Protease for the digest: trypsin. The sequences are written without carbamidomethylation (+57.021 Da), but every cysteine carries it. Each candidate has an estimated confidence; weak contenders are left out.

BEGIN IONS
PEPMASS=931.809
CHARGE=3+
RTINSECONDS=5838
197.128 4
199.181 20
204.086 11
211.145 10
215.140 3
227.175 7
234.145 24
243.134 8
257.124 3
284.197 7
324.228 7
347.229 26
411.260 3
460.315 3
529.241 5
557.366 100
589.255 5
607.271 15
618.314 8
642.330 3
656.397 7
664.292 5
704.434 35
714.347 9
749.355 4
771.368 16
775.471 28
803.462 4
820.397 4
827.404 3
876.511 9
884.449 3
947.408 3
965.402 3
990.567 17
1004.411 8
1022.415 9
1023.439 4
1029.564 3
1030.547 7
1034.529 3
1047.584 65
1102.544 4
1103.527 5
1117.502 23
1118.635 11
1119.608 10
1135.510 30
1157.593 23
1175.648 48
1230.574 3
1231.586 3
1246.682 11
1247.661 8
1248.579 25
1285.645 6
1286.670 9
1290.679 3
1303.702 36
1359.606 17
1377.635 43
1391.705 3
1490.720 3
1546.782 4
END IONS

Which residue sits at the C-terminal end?
It is lysine (K).

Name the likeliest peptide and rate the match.
VASEGYGPCTLLEIGAGAGNTAFPILSK
Est. probability: 99%
Alternative assignments: none close

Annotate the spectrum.
ion	m/z
y5	557.366
y10	1047.584
y12	1175.648
b13	1377.635
y14	1303.702
y6	704.434
b11	1135.510
y7	775.471
y3	347.229
y2	234.145
b11-H2O	1117.502
int. LL-CO	199.181
y9	990.567
b6	607.271
y13	1246.682
int. PI	211.145
int. PCTLLE	714.347
y8	876.511
b10	1022.415
y14-NH3	1286.670
int. LE	243.134
b10-H2O	1004.411
y10-NH3	1030.547
int. LL	227.175
int. PIL	324.228
b7	664.292
int. TL-H2O	197.128
b12-H2O isotope	1231.586
int. GAGA	257.124
b14	1490.720
int. PILS	411.260
b12-H2O	1230.574
y4	460.315
y10-H2O	1029.564
int. TL	215.140